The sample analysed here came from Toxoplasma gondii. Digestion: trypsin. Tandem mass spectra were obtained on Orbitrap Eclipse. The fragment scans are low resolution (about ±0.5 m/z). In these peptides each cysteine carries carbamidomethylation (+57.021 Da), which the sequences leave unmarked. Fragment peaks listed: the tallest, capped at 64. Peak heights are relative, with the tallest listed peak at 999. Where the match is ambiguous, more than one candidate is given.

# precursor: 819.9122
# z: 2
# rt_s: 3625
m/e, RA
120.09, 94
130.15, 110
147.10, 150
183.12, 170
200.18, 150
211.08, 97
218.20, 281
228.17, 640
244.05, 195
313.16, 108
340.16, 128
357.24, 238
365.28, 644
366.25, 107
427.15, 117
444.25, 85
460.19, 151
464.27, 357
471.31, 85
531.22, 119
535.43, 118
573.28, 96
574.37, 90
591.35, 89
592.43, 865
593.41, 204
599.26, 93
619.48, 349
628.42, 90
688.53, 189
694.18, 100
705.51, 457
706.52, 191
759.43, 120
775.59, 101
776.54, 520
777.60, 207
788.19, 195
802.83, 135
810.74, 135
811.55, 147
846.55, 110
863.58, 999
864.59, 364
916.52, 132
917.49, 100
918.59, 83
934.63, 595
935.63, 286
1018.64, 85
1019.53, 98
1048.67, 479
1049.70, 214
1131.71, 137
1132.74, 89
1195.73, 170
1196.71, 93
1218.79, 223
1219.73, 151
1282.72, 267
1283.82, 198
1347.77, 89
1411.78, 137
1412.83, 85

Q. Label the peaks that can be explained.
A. 147.10 (y(1) +K), 218.20 (y(2) +A), 365.28 (y(3) +F), 464.27 (y(4) +V), 535.43 (y(5) +A), 592.43 (y(6) +G), 705.51 (y(7) +I), 776.54 (y(8) +A), 863.58 (y(9) +S), 934.63 (y(10) +A), 1048.67 (y(11) +N), 1195.73 (y(12) +M(+15.99)), 1282.72 (y(13) +S), 1411.78 (y(14) +E), 228.17 (b(2) +LN), 357.24 (b(3) +E), 444.25 (b(4) +S), 591.35 (b(5) +M(+15.99)), 130.15 (y(1)-NH3), 846.55 (y(9)-NH3), 211.08 (b(2)-NH3), 340.16 (b(3)-NH3), 573.28 (b(5)-H2O), 1019.53 (a(10)), 200.18 (a(2) or y(2)-H2O), 759.43 (b(7)-NH3 or y(8)-NH3), 916.52 (b(9)-H2O or y(10)-H2O), 120.09 (imm F), 366.25 (y(3) iso1), 593.41 (y(6) iso1), 706.52 (y(7) iso1), 777.60 (y(8) iso1), 864.59 (y(9) iso1), 935.63 (y(10) iso1), 1049.70 (y(11) iso1), 1196.71 (y(12) iso1), 1283.82 (y(13) iso1), 1412.83 (y(14) iso1)

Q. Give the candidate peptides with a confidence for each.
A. LNESM(+15.99)NASAIGAVFAK
Match probability: 0.99

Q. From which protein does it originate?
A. Rhoptry neck protein RON5 (RON5, S8ERS3), residues 949 to 964.

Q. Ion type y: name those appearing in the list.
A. y1, y2, y3, y4, y5, y6, y7, y8, y9, y10, y11, y12, y13 and y14.

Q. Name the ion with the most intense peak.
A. m/z: 863.58 | Ion: y(9) | Description: the last 9 residues (SAIGAVFAK), charge 1+

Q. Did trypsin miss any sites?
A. None present.